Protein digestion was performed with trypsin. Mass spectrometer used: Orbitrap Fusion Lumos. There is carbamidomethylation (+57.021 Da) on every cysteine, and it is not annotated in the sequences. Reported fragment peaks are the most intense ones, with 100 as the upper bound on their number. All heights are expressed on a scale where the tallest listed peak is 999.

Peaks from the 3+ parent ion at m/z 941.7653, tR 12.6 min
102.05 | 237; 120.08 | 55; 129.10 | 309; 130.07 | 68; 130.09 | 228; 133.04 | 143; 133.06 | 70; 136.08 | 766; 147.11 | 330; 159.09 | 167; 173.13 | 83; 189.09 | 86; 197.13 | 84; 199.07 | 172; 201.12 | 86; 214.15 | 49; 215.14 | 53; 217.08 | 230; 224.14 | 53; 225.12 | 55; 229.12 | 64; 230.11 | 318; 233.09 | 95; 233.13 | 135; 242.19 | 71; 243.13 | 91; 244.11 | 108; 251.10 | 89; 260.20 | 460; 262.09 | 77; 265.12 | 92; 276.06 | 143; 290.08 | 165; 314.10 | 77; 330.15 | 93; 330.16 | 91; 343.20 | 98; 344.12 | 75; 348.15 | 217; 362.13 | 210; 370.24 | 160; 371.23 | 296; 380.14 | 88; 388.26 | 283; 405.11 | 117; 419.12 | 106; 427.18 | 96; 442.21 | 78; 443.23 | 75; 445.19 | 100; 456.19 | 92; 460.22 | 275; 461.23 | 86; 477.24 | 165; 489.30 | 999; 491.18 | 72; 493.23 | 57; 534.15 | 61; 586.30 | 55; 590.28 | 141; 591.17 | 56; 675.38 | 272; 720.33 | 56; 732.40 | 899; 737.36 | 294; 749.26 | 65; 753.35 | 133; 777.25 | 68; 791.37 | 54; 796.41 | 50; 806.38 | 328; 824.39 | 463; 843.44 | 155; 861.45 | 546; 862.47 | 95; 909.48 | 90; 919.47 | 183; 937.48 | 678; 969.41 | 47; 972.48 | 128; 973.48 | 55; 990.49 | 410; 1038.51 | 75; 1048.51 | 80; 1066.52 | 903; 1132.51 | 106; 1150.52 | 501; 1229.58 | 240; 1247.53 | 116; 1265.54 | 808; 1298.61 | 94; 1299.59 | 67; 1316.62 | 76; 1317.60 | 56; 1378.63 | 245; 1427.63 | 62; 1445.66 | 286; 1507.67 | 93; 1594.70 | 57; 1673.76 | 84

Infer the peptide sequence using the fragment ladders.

Precursor m/z 941.7653, charge 3+, neutral mass 2822.274 Da.

y fragments, read from the C-terminus, starting with one water and one proton (19.018):
y1 147.11: +128.09 = K
y2 260.20: +113.09 = L/I
y3 388.26: +128.06 = Q
y4 489.30: +101.04 = T
y5 675.38: +186.08 = W
y6 732.40: +57.02 = G
y7 861.45: +129.05 = E
y8 990.49: +129.04 = E
y9 1150.52: +160.03 = C(+57.02)
y10 1265.54: +115.02 = D
y11 1378.63: +113.09 = L/I
y12 1507.67: +129.04 = E
y13 1594.70: +87.03 = S
Delta (MH+ - last y): 1228.58 = residues left unassigned

b series, read from the N-terminus, beginning at a proton (1.007):
b? 477.24: +476.23 = residues left unassigned
b? 737.36: +260.12 = a gap that fits L/I + M(+15.99), or P + Y (order open)
b? 824.39: +87.03 = S
b? 937.48: +113.09 = L/I
b? 1066.52: +129.04 = E
b? 1229.58: +163.06 = Y
b? 1316.62: +87.04 = S
b? 1445.66: +129.04 = E
b? 1673.76: +228.10 = a gap that fits D + L/I, or E + V, or M + P, or N + N (order open)

Partial sequence: {476.23}{260.12}SLEYSELDCEEGWTQLK. Leu and Ile weigh the same, so both are written L.

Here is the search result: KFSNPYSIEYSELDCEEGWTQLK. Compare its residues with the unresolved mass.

KFSN weighs 476.238, for the gap of 476.23.
PY weighs 260.116, for the gap of 260.12.
Its calculated mass is 2822.275 Da, and the precursor gives 2822.274.

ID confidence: secure, 99%
What each peak is:
m/z 147.11: y1
m/z 260.20: y2
m/z 388.26: y3
m/z 489.30: y4
m/z 675.38: y5
m/z 732.40: y6
m/z 861.45: y7
m/z 990.49: y8
m/z 1150.52: y9
m/z 1265.54: y10
m/z 1378.63: y11
m/z 1507.67: y12
m/z 1594.70: y13
m/z 477.24: b4
m/z 737.36: b6
m/z 824.39: b7
m/z 937.48: b8
m/z 1066.52: b9
m/z 1229.58: b10
m/z 1316.62: b11
m/z 1445.66: b12
m/z 1673.76: b14
m/z 129.10: y1-H2O
m/z 130.09: y1-NH3
m/z 242.19: y2-H2O
m/z 370.24: y3-H2O
m/z 371.23: y3-NH3
m/z 843.44: y7-H2O
m/z 972.48: y8-H2O
m/z 1132.51: y9-H2O
m/z 1247.53: y10-H2O
m/z 460.22: b4-NH3
m/z 720.33: b6-NH3
m/z 806.38: b7-H2O
m/z 919.47: b8-H2O
m/z 1048.51: b9-H2O
m/z 1298.61: b11-H2O
m/z 1299.59: b11-NH3
m/z 1427.63: b12-H2O
m/z 909.48: a8
m/z 173.13: internal-SI-CO
m/z 189.09: internal-SE-CO
m/z 199.07: internal-SE-H2O
m/z 201.12: internal-SI
m/z 215.14: internal-IE-CO
m/z 217.08: internal-SE
m/z 225.12: internal-IE-H2O
m/z 229.12: internal-LD
m/z 230.11: internal-TQ
m/z 233.09: internal-YS-H2O
m/z 243.13: internal-IE
m/z 244.11: internal-GW
m/z 251.10: internal-YS
m/z 262.09: internal-CE-CO
m/z 276.06: internal-DC
m/z 290.08: internal-CE
m/z 330.16: internal-SIE
m/z 343.20: internal-TQL
m/z 348.15: internal-PYS
m/z 362.13: internal-EYS-H2O
m/z 380.14: internal-EYS
m/z 405.11: internal-DCE
m/z 419.12: internal-CEE
m/z 493.23: internal-YSIE
m/z 534.15: internal-DCEE
m/z 590.28: internal-PYSIE
m/z 102.05: imm E
m/z 120.08: imm F
m/z 133.04: imm C(cam)
m/z 136.08: imm Y
m/z 159.09: imm W